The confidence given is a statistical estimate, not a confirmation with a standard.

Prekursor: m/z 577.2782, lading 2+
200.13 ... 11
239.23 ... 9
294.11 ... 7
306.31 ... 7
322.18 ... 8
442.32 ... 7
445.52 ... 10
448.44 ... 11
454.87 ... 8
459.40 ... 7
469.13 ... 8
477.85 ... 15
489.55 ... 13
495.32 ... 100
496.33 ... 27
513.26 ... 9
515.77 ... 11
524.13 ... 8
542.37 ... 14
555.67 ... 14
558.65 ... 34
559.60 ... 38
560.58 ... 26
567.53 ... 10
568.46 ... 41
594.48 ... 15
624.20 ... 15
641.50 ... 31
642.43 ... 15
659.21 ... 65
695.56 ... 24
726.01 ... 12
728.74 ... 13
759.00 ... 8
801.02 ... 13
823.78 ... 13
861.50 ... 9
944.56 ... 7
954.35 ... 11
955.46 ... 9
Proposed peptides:
1. AQMQTVPNAGH: 0.99
Elemental formula: C47H76N16O16S
Precursor mass error: +6.3 ppm
Explained intensity: 52%
Bond coverage: 4 of 10
Organism: Homo sapiens
Measured neutral mass: 1152.542 Da
Specificity: one end was not made by the enzyme
Order not fixed by the main ion series: A1-Q2, M3-Q4, P7-H11
Assignments:
* 200.13 = b2
* 442.32 = b4-NH3
* 459.40 = b4
* 477.85 = y9++
* 495.32 = y5
* 496.33 = y5 iso1
* 542.37 = b5-H2O
* 568.46 = parent-H2O++
* 594.48 = y6
* 641.50 = b6-H2O
* 659.21 = b6
* 695.56 = y7
* 954.35 = y9

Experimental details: Source species: Homo sapiens. The sample: strain: ABC-1; material: cells; health: lung adenocarcinoma. The peptides result from digestion with trypsin. The instrument was LTQ Orbitrap, and the fragmentation method was CID. Fragments were measured at unit resolution, so match them within 0.5 m/z.